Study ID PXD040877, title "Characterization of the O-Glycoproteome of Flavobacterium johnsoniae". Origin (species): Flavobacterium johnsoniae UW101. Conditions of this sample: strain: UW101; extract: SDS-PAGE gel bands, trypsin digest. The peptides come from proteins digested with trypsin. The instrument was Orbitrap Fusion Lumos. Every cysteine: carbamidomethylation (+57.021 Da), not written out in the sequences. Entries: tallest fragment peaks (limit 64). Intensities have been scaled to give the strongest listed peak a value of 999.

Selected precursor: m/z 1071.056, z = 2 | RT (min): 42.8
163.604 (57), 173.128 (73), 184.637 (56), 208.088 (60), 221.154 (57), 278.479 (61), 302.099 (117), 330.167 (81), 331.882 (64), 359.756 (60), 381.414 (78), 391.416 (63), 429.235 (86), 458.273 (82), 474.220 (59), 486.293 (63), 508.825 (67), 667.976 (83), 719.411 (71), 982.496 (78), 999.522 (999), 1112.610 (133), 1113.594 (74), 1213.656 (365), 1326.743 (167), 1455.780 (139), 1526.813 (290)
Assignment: SLDEGIAEITIPNTNGVLER (good, 90%)
Modified residues: none
Molecular formula: C91H153N25O34
Cleavages seen: 6 of 19
Species: Flavobacterium johnsoniae
Observed mass: 2140.097 Da
Residues whose order the peaks leave open: S1-I6, P12-R20
Annotation: {"173.128": "a2", "302.099": "int(DEG)", "982.496": "y9-17", "999.522": "y9", "1112.610": "y10", "1213.656": "y11", "1326.743": "y12", "1455.780": "y13", "1526.813": "y14"}